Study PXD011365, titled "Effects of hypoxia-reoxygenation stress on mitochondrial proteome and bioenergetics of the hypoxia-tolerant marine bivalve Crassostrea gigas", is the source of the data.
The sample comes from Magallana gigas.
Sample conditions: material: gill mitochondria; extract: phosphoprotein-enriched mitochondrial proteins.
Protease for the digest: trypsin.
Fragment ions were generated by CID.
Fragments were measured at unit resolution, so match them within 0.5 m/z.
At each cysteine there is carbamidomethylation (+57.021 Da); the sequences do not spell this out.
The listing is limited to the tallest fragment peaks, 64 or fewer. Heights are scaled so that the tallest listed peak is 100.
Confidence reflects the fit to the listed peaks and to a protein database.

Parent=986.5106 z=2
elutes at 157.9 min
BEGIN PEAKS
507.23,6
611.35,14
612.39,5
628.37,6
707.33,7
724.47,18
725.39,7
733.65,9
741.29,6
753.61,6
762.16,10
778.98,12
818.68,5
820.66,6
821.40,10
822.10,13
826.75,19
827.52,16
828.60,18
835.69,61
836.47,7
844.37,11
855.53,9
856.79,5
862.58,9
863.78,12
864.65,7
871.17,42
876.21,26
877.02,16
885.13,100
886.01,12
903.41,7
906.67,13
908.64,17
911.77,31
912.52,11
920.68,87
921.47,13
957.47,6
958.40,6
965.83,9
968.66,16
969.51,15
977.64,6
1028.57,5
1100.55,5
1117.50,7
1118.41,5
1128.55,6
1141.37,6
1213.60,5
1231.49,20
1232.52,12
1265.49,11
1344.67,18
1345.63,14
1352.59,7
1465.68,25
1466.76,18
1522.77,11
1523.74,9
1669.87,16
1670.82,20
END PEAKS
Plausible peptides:
  GPFLNVINCLHSLGFVAN (near certain, 99%)
PTMs: only the fixed ones
Precursor error: +1.5 ppm
Measured neutral mass: 1971.007 Da
Termini: one end was not made by the enzyme
Ion assignments: [(507.23, "y5"), (611.35, "b6-NH3"), (612.39, "b6-NH3 isotope"), (628.37, "b6"), (707.33, "y7"), (724.47, "b7-NH3 or b13-H2O^2+"), (741.29, "b7"), (835.69, "b15^2+ or y15^2+"), (844.37, "y8"), (855.53, "b8"), (885.13, "b16^2+"), (920.68, "b17^2+"), (957.47, "y9"), (977.64, "precursor-H2O^2+"), (1117.50, "y10"), (1118.41, "y10 isotope"), (1128.55, "b10"), (1213.60, "y11-H2O"), (1231.49, "y11"), (1232.52, "y11 isotope"), (1265.49, "b11"), (1344.67, "y12"), (1345.63, "y12 isotope"), (1352.59, "b12"), (1465.68, "b13"), (1466.76, "b13 isotope"), (1522.77, "b14"), (1523.74, "b14 isotope"), (1669.87, "b15"), (1670.82, "y15")]